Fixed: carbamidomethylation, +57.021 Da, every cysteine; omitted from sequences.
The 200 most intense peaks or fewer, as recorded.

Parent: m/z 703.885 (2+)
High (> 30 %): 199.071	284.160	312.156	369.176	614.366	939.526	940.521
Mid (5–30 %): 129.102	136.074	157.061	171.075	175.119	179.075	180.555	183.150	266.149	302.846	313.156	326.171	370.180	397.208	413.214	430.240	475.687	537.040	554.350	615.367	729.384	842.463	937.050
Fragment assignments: y1+ at 175.119 | y4+ at 430.240 | y6+ at 614.366 | y7+ at 729.384 | y9+ at 939.526 | b2+ at 199.071 | b3+ at 312.156 | b4+ at 369.176 | y4-NH3+ at 413.214 | a2+ at 171.075 | a3+ at 284.160 | internal PID at 326.171 | internal PIDA at 397.208 | b3+ isotope at 313.156 | b4+ isotope at 370.180 | y6+ isotope at 615.367 | y9+ isotope at 940.521
First choice: (+26)-DGLGVPIDALPSAR
Estimated confidence: 90%
Also possible: none in contention
Matched intensity: 83% | Cleavages seen: 8 of 13 | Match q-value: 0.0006 | Taxon: Planoprotostelium fungivorum | Neutral mass: 1405.755 Da | Order not fixed by the main ion series: D1-G2, P6-I7, A9-L10, P11-A13

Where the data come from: Cleavage enzyme: trypsin. These spectra were measured on Q Exactive HF.